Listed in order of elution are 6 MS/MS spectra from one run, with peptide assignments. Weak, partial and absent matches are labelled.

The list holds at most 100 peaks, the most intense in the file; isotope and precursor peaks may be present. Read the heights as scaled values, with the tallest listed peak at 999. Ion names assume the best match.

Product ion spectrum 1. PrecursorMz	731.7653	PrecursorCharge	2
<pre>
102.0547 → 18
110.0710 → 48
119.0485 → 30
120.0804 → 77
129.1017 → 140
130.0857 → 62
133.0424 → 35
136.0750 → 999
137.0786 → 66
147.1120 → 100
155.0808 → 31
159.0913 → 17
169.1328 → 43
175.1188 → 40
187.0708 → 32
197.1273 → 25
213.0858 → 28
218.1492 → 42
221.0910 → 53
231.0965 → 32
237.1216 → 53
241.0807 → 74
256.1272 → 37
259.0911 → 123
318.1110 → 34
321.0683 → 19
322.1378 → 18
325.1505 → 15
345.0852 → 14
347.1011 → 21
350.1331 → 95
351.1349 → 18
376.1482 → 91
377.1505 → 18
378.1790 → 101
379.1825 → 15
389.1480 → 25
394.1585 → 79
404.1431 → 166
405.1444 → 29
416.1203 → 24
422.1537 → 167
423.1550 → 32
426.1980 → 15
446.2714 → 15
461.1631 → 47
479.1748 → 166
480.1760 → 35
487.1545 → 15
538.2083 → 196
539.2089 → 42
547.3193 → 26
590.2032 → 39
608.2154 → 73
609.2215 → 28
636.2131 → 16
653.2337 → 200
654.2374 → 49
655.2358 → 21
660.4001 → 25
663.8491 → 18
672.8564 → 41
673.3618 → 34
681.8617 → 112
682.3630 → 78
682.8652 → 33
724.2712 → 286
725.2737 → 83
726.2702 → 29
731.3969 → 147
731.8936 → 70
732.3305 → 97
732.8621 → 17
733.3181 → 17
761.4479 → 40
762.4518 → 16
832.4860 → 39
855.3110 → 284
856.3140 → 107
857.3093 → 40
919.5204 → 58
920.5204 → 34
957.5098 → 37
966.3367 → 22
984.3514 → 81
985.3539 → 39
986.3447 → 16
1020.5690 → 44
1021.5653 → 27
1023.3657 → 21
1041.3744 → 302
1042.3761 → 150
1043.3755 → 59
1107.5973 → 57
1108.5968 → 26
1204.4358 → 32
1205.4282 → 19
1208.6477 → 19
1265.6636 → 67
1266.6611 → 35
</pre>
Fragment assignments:
147.1120 y1
218.1492 y2
378.1790 y3
538.2083 y4
653.2337 y5
724.2712 y6
855.3110 y7
984.3514 y8
1041.3744 y9
1204.4358 y10
259.0911 b2
422.1537 b3
479.1748 b4
608.2154 b5
129.1017 y1-H2O
130.0857 y1-NH3
636.2131 y5-NH3
966.3367 y8-H2O
1023.3657 y9-H2O
241.0807 b2-H2O
404.1431 b3-H2O
461.1631 b4-H2O
590.2032 b5-H2O
231.0965 a2
394.1585 a3
187.0708 GE internal
221.0910 YG internal
318.1110 GEM internal
321.0683 C(+57.02)C(+57.02) internal
322.1378 TYG internal
347.1011 ADC(+57.02) internal
350.1331 YGE internal
389.1480 GEMA internal
102.0547 immonium E
133.0424 immonium C(cam)
136.0750 immonium Y
137.0786 immonium Y 13C
351.1349 YGE internal 13C
379.1825 y3 13C
405.1444 b3-H2O 13C
423.1550 b3 13C
480.1760 b4 13C
539.2089 y4 13C
609.2215 b5 13C
654.2374 y5 13C
655.2358 y5 13C2
725.2737 y6 13C
856.3140 y7 13C
985.3539 y8 13C
1042.3761 y9 13C
1043.3755 y9 13C2
Proposed peptide: (+27.99)-ETYGEMADC(+57.02)C(+57.02)AK, 75%; else ET(+27.99)YGEMADC(+57.02)C(+57.02)AK, 10%
Same sequence; the site is what is uncertain.

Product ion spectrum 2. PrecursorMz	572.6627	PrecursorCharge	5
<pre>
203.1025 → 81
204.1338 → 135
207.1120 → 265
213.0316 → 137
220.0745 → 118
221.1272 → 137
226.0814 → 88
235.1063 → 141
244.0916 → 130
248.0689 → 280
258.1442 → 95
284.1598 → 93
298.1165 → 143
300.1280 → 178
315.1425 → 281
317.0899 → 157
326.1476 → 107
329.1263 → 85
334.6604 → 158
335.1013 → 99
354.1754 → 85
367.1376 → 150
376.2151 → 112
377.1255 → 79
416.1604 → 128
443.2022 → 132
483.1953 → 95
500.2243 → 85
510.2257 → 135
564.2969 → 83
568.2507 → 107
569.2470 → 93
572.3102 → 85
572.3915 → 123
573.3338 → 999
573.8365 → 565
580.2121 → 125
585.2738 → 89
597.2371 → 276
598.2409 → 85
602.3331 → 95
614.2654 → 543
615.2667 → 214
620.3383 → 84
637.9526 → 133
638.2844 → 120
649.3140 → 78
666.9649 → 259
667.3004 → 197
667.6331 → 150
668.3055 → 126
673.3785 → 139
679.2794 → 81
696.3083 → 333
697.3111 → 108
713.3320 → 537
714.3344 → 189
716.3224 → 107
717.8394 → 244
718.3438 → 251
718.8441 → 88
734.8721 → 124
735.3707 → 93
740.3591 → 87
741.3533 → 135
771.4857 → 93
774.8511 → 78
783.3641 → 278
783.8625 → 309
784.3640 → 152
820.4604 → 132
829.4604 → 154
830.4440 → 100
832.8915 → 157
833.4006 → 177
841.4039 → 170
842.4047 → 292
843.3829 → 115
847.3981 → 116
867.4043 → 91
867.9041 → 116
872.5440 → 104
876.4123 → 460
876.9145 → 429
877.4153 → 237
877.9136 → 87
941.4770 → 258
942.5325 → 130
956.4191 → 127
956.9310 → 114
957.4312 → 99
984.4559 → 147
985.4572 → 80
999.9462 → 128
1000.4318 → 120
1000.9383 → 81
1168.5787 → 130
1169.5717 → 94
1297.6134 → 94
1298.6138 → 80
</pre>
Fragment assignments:
376.2151 y3
847.3981 y6
984.4559 y7
1168.5787 y9
1297.6134 y10
649.3140 y10²⁺
717.8394 y11²⁺
783.3641 y12²⁺
832.8915 y13²⁺
876.4123 y14²⁺
956.4191 y15²⁺
637.9526 y15³⁺
999.9462 y16²⁺
666.9649 y16³⁺
315.1425 b2
258.1442 y2-NH3
774.8511 y12-NH3²⁺
867.4043 y14-H2O²⁺
867.9041 y14-NH3²⁺
298.1165 b2-NH3
483.1953 b4-H2O
597.2371 b5-H2O
696.3083 b6-H2O
843.3829 b7-H2O
569.2470 parent-NH3⁵⁺
317.0899 SC(+57.02)S-H2O internal
335.1013 SC(+57.02)S internal
598.2409 b5-H2O 13C
638.2844 y15³⁺ 13C
667.3004 y16³⁺ 13C
667.6331 y16³⁺ 13C2
697.3111 b6-H2O 13C
718.3438 y11²⁺ 13C
718.8441 y11²⁺ 13C2
783.8625 y12²⁺ 13C
784.3640 y12²⁺ 13C2
833.4006 y13²⁺ 13C
876.9145 y14²⁺ 13C
877.4153 y14²⁺ 13C2
877.9136 y14²⁺ 13C3
985.4572 y7 13C
1298.6138 y10 13C
Proposed peptide: WQEGNVFSC(+57.02)SVMHEALHNH(+57.02)YTQK, 70%

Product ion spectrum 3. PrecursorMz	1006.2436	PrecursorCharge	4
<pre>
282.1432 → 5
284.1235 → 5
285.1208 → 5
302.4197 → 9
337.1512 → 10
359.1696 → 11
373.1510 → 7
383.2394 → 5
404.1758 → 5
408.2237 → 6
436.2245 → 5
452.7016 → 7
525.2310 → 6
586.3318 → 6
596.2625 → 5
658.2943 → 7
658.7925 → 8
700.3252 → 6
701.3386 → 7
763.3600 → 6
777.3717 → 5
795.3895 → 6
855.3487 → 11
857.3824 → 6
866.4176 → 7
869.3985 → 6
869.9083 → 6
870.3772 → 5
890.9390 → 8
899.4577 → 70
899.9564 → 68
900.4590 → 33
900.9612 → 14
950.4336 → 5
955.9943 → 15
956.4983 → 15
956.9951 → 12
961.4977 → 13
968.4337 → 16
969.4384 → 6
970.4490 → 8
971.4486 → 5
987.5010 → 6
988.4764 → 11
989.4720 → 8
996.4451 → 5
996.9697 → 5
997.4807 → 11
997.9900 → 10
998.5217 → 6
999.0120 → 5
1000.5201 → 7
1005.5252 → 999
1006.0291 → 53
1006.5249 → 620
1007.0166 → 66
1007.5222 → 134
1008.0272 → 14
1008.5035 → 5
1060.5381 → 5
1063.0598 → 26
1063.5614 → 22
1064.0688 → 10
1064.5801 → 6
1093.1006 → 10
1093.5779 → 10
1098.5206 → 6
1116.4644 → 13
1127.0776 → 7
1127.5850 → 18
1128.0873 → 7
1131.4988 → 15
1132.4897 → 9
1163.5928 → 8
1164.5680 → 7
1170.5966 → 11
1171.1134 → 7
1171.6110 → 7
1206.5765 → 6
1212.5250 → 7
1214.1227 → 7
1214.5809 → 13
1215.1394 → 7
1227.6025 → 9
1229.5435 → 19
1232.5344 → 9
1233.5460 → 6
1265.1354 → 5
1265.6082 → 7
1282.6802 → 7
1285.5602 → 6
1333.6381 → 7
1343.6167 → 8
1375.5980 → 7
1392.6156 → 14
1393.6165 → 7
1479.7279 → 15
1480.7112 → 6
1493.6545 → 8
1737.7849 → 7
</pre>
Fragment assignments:
383.2394 y3
1000.5201 y8
701.3386 y12²⁺
1127.5850 y20²⁺
1171.1134 y21²⁺
1265.1354 y23²⁺
359.1696 b3
857.3824 b8
1116.4644 b11
1229.5435 b12
1392.6156 b13
1493.6545 b14
890.9390 y16-H2O²⁺
998.5217 y18-NH3²⁺
1212.5250 b12-NH3
1375.5980 b13-NH3
282.1432 PPS internal
404.1758 TSSQ internal
525.2310 PPSQD internal
596.2625 PPSQDA internal
1128.0873 y20²⁺ 13C
1171.6110 y21²⁺ 13C
1393.6165 b13 13C
Proposed peptide: NFPPSQDASGDLYTTSSQLTLPATQC(+57.02)LAGK(+42.01)SVTC(+57.02)HVK, 35%

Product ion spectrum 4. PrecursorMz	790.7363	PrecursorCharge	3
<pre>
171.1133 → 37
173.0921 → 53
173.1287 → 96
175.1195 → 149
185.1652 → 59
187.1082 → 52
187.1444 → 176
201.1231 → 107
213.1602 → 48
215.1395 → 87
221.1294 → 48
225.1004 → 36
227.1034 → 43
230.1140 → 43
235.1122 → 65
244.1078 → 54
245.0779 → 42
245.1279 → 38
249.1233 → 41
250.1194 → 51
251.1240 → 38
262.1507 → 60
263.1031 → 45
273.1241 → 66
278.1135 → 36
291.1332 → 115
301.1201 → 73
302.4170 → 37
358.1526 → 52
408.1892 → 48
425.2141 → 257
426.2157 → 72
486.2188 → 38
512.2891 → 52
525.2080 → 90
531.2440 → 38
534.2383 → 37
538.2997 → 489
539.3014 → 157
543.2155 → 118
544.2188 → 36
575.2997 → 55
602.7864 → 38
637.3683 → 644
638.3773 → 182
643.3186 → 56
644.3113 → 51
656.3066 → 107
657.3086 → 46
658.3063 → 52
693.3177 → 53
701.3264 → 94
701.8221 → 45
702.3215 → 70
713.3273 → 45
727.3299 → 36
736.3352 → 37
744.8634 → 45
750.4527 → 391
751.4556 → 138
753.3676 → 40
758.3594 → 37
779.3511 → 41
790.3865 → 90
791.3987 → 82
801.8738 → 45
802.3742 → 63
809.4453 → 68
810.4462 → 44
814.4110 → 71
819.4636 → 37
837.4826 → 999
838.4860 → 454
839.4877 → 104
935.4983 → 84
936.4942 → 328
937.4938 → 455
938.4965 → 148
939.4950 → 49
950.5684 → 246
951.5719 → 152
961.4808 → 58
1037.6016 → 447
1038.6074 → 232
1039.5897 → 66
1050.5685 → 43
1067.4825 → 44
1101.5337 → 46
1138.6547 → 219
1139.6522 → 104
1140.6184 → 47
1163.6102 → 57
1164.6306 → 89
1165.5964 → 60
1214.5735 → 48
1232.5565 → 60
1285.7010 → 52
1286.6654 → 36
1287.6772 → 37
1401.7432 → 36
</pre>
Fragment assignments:
175.1195 y1
262.1507 y2
425.2141 y3
538.2997 y4
637.3683 y5
750.4527 y6
837.4826 y7
950.5684 y8
1037.6016 y9
1138.6547 y10
1285.7010 y11
543.2155 b4
656.3066 b5
713.3273 b6
1232.5565 b10
245.1279 y2-NH3
408.1892 y3-NH3
819.4636 y7-H2O
301.1201 b2-H2O
525.2080 b4-H2O
1067.4825 b9-H2O
534.2383 b9-H2O²⁺
658.3063 b11-H2O²⁺
758.3594 b13-H2O²⁺
801.8738 b14-H2O²⁺
802.3742 b14-NH3²⁺
291.1332 a2
171.1133 LG internal
173.1287 SL-CO internal
185.1652 LV-CO internal
201.1231 SL internal
213.1602 LV internal
221.1294 FT-CO internal
225.1004 SH internal
245.0779 ED internal
249.1233 FT internal
263.1031 DF internal
426.2157 y3 13C
539.3014 y4 13C
544.2188 b4 13C
638.3773 y5 13C
657.3086 b5 13C
751.4556 y6 13C
838.4860 y7 13C
839.4877 y7 13C2
951.5719 y8 13C
1038.6074 y9 13C
1139.6522 y10 13C
Proposed peptide: (+42.01)-EFSHLGKEDFTSLSLVLYSR, 75%

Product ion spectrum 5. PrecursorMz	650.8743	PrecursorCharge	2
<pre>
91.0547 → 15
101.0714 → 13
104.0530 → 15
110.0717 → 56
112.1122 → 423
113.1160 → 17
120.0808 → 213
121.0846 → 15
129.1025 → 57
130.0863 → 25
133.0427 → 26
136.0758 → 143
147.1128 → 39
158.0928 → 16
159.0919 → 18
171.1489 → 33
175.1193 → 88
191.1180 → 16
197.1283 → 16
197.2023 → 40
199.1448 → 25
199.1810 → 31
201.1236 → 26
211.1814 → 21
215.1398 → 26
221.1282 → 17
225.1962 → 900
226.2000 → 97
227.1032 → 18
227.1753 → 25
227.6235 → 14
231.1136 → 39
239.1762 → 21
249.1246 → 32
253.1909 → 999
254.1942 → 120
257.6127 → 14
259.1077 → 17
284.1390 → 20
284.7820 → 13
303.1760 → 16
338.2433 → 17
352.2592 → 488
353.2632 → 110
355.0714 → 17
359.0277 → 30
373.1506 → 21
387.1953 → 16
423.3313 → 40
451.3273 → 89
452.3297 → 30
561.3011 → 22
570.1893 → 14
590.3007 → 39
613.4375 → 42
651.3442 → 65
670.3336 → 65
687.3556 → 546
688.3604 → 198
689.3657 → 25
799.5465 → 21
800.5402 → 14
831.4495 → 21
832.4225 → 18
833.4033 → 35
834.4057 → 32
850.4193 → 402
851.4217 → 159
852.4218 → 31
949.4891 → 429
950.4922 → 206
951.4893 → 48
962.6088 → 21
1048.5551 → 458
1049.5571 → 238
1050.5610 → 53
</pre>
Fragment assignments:
175.1193 y1
303.1760 y2
590.3007 y4
687.3556 y5
850.4193 y6
949.4891 y7
1048.5551 y8
253.1909 b2
352.2592 b3
451.3273 b4
158.0928 y1-NH3
387.1953 y3-NH3
670.3336 y5-NH3
112.1122 a1
225.1962 a2
423.3313 a4
171.1489 VV-CO internal
199.1448 VV internal
284.1390 PW internal
101.0714 immonium Q
136.0758 immonium Y
159.0919 immonium W
113.1160 a1 13C
226.2000 a2 13C
254.1942 b2 13C
353.2632 b3 13C
452.3297 b4 13C
688.3604 y5 13C
689.3657 y5 13C2
851.4217 y6 13C
852.4218 y6 13C2
950.4922 y7 13C
951.4893 y7 13C2
1049.5571 y8 13C
1050.5610 y8 13C2
Proposed peptide: (+26.02)-LLVVYPWTQR, 85%
Modifications: an acetaldehyde adduct on the N-terminus | Calculated monoisotopic mass: 1299.7339 Da | Precursor mass error: +0.1 ppm | Cleavages seen: 7 of 9

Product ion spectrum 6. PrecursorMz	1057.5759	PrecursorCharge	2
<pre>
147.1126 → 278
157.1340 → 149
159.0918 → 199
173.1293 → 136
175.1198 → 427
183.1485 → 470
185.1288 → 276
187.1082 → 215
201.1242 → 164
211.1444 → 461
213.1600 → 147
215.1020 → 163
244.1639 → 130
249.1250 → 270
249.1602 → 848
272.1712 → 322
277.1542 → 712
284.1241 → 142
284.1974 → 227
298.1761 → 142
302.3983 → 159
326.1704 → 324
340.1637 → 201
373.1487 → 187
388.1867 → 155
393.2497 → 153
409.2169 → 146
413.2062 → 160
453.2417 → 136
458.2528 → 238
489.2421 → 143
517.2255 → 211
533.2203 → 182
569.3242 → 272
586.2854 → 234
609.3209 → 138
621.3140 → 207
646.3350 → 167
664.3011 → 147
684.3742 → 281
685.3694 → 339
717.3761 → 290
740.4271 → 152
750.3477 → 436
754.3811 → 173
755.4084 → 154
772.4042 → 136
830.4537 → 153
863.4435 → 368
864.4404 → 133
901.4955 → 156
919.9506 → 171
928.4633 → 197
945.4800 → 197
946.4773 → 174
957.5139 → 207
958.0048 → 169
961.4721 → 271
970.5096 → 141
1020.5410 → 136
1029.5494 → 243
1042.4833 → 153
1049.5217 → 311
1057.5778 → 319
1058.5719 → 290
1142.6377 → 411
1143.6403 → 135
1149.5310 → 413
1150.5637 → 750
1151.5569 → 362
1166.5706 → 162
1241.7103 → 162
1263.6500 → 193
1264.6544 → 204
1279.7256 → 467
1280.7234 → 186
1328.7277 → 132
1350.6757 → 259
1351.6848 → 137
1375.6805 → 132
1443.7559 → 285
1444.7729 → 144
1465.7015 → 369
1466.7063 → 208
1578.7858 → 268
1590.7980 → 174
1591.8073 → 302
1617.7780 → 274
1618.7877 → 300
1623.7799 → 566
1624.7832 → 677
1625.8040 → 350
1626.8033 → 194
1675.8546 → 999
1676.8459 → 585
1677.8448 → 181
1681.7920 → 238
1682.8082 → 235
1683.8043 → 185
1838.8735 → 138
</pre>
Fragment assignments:
147.1126 y1
646.3350 y5
717.3761 y6
830.4537 y7
901.4955 y8
1029.5494 y9
1142.6377 y10
1241.7103 y11
1328.7277 y12
1443.7559 y13
1590.7980 y14
957.5139 y17²⁺
201.1242 b2
298.1761 b3
393.2497 b4-H2O
173.1293 a2
1057.5778 parent²⁺
1143.6403 y10 13C
1591.8073 y14 13C
Proposed peptide: SLPLLM(+15.99)DSVIQALAELEQK, 90%
Modifications: oxidation on M6 | Elemental formula: C93H160N22O31S | Calculated monoisotopic mass: 2113.1341 Da | Precursor mass error: +1.5 ppm | Cleavages seen: 13 of 18

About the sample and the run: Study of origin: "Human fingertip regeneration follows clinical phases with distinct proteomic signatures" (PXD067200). Species of origin: Homo sapiens. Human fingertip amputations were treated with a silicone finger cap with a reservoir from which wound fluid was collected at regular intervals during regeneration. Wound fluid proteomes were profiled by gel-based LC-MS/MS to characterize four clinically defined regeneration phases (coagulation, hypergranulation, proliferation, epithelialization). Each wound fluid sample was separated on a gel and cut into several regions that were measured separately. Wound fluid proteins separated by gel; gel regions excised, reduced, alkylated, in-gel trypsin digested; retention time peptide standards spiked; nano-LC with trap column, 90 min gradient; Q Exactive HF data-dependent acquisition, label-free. Conditions of this sample: material: wound fluid; clinical group: fingertip amputation wound; treatment: silicone finger cap. The digestion used trypsin. Data were collected on Q Exactive HF.